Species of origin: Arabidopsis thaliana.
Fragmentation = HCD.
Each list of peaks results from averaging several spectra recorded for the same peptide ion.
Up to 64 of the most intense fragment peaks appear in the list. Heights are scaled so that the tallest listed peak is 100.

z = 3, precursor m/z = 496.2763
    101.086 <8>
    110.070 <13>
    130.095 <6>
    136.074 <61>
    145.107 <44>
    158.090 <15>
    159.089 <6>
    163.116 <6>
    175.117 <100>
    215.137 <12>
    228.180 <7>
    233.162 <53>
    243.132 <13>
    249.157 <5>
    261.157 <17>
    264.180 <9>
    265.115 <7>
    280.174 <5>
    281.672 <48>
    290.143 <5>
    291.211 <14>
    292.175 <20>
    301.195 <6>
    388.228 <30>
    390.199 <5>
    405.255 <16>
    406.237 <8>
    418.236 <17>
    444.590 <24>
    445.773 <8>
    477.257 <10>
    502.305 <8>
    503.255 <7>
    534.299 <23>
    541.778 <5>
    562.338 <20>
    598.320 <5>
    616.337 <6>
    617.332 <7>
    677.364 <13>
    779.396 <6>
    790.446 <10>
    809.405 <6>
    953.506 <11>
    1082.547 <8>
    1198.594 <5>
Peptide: (+144.10)-FLEYLDK(+144.10)DR
Posterior probability: 99%
PTMs: an iTRAQ 4-plex tag on the N-terminus and an iTRAQ 4-plex tag on K7
Fragment matches: 136.074 -> Imm-Y, 145.107 -> tag ion, 158.090 -> y1-17, 175.117 -> y1, 215.137 -> internal LE-28, 243.132 -> internal LE, 264.180 -> a1, 281.672 -> y3^2, 290.143 -> y2, 292.175 -> b1, 388.228 -> internal DK(+144.10), 405.255 -> b2, 477.257 -> y6^2, 503.255 -> internal DK(+144.10)D, 534.299 -> b3, 541.778 -> y7^2, 562.338 -> y3, 598.320 -> y8^2, 616.337 -> internal LDK(+144.10)D, 677.364 -> y4, 790.446 -> y5, 953.506 -> y6, 1082.547 -> y7